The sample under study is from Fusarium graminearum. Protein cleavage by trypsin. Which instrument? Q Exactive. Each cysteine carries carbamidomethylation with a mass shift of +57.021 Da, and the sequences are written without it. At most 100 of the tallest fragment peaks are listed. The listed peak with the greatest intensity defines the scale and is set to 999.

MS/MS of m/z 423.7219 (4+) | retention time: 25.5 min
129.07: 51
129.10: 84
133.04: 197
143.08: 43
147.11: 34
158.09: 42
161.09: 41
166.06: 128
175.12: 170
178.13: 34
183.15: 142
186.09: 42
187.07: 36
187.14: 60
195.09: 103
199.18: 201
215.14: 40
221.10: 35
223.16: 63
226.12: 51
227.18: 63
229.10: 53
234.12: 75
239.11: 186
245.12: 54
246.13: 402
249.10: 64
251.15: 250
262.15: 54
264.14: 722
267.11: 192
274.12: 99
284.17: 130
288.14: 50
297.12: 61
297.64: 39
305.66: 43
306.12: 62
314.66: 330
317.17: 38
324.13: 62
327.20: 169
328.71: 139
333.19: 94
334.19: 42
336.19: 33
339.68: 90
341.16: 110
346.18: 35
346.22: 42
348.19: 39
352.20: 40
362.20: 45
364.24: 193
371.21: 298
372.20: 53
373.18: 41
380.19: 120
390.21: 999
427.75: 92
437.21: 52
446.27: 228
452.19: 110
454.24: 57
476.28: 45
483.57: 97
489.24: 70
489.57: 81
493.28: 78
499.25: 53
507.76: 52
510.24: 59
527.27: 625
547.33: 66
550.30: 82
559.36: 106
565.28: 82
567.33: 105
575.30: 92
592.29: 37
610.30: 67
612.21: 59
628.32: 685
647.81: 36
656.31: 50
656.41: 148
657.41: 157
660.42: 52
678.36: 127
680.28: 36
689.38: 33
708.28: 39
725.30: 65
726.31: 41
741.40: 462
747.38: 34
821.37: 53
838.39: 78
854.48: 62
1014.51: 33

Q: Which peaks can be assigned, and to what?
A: 175.12: y1; 262.15: y2; 333.19: y3; 390.21: y4; 527.27: y5; 264.14: y5^2; 628.32: y6; 314.66: y6^2; 741.40: y7; 371.21: y7^2; 854.48: y8; 427.75: y8^2; 1014.51: y9; 507.76: y9^2; 489.24: y13^3; 227.18: b2; 364.24: b3; 493.28: b4; 550.30: b5; 678.36: b6; 339.68: b6^2; 838.39: b7; 158.09: y1-NH3; 245.12: y2-NH3; 372.20: y4-H2O; 373.18: y4-NH3; 510.24: y5-NH3; 610.30: y6-H2O; 305.66: y6-H2O^2; 362.20: y7-H2O^2; 499.25: y9-NH3^2; 656.31: y12-NH3^2; 346.22: b3-H2O; 821.37: b7-NH3; 199.18: a2; 129.07: int(GA); 186.09: int(GQ); 187.07: int(EG); 187.14: int(LT-CO); 195.09: int(HG); 215.14: int(LT); 221.10: int(TH-H2O); 223.16: int(IH-CO); 239.11: int(TH); 246.13: int(CI-CO); 249.10: int(HE-H2O); 251.15: int(IH); 267.11: int(HE); 274.12: int(CI); 306.12: int(HEG-H2O); 324.13: int(HEG); 334.19: int(LTH-H2O); 352.20: int(LTH); 380.19: int(IHE); 437.21: int(IHEG); 452.19: int(HEGQ); 133.04: immonium C(cam); 489.57: y13^3 isotope

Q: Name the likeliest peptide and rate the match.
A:
1. LIHEGQCILTHGASR (0.99)

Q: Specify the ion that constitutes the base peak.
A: The signal at m/z 390.21 is annotated y4: the last 4 residues (GASR), charge 1+.

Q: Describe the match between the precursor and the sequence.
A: Error +0.7 ppm vs. calculated m/z 423.7216.